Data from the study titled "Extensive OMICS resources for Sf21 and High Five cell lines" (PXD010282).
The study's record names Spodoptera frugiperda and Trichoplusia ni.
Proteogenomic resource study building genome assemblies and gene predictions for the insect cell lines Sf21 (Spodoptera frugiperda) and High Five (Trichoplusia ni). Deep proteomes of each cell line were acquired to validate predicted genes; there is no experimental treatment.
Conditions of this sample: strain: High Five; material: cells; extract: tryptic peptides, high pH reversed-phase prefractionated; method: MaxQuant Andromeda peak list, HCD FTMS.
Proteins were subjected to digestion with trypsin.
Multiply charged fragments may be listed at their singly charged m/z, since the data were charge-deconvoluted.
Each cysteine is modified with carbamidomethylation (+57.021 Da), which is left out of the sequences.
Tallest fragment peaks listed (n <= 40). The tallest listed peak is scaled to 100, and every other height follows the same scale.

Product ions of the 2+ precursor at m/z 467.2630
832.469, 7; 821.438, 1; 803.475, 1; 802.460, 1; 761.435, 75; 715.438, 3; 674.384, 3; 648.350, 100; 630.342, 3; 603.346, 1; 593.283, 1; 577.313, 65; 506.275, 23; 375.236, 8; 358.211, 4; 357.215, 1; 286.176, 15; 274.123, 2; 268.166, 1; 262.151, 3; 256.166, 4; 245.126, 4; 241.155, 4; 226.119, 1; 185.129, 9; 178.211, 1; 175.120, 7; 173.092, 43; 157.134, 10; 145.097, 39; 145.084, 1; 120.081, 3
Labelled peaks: 648.35 is y6, 761.44 is y7, 577.31 is y5, 173.09 is b2, 145.10 is a2, 506.28 is y4, 286.18 is b3, 157.13 is int AL-CO, 185.13 is int AL, 375.24 is y3, 832.47 is y8, 175.12 is y1, 358.21 is y3-NH3, 245.13 is y2-NH3, 256.17 is int ALA, 262.15 is y2, 630.34 is y6-H2O, 274.12 is int AAM, 357.22 is b4, 268.17 is b3-H2O
Plausible peptides: {"TALAAMLSR": "very strong"}
PTMs: none
Mass error: +0.1 ppm
Backbone bonds with an ion: 8 of 8
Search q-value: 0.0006
Observed mass: 932.511 Da
Order taken from the database: none